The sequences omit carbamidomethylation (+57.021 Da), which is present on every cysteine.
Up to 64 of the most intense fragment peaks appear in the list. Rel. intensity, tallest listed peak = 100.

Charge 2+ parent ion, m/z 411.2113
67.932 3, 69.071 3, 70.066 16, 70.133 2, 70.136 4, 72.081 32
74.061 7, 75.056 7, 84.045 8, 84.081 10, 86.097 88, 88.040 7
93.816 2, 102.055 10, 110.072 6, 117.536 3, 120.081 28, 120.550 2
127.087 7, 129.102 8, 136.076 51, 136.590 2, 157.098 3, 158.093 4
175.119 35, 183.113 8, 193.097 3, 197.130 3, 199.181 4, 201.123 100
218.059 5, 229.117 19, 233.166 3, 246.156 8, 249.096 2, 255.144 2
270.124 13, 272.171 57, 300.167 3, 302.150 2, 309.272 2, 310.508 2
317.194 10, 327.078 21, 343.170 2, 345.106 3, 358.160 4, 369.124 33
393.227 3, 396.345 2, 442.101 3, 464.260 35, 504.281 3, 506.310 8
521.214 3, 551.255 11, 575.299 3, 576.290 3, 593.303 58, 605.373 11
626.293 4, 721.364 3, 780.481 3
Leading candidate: DLEFAAR
Posterior probability: 0.98
PTMs: none
Elemental formula: C36H56N10O12
Calculated monoisotopic mass: 820.4079 Da
Explained intensity: 51%
Stretches of unproven order: D1-L2
Interpreted peaks: immonium E-H2O 84.05, immonium L/I 86.10, a1 88.04, immonium E 102.06, immonium F 120.08, y1-NH3 158.09, y1 175.12, a2 201.12, b2 229.12, y2 246.16, y3-NH3 300.17, y3 317.19, b3 358.16, y4 464.26, y5 593.30

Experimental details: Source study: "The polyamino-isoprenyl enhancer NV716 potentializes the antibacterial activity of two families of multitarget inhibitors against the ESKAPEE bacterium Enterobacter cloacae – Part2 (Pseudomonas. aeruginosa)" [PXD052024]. Sample origin: Pseudomonas aeruginosa BWHPSA046. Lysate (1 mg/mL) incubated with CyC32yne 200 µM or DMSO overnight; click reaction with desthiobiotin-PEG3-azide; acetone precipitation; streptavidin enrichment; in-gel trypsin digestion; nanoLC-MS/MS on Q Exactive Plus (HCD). Sample details: strain: PAO1; material: total cell lysate; extract: streptavidin enrichment of desthiobiotin-clicked proteins. The peptides come from proteins digested with trypsin. Acquisition was done on Q Exactive Plus. The peak lists were processed by MaxQuant, which moves fragments of known charge to their 1+ m/z.